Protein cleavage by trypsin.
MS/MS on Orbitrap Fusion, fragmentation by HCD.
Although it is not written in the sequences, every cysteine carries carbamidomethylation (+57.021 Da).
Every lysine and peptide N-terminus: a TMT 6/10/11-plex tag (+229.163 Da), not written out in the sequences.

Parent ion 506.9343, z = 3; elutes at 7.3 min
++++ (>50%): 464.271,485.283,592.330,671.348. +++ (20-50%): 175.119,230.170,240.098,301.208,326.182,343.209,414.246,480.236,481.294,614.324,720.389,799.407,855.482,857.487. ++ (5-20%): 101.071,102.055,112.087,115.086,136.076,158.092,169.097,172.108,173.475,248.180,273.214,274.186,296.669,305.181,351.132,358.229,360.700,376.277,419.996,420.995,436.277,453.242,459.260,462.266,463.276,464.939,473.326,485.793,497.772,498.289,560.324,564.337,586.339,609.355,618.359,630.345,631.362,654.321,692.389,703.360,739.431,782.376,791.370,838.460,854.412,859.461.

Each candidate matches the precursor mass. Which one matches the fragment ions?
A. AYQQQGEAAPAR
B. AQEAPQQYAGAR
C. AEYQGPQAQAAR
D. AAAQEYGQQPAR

Answer A: AYQQQGEAAPAR.

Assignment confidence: 0.99
Fragment ions: {"immonium Q": 101.071, "immonium E": 102.055, "immonium R-NH3": 112.087, "immonium Y": 136.076, "y1-NH3+": 158.092, "internal AP": 169.097, "y3++": 172.108, "y1+": 175.119, "cleaved tag": 230.170, "a1+": 273.214, "b1+": 301.208, "y3-NH3+": 326.182, "y3+": 343.209, "y4+": 414.246, "a2+": 436.277, "b2+": 464.271, "y5+": 485.283, "a3+": 564.337, "b3+": 592.330, "y6+": 614.324, "y7-NH3+": 654.321, "y7+": 671.348, "a4+": 692.389, "b4-NH3+": 703.360, "b4+": 720.389, "y8-NH3+": 782.376, "y8+": 799.407}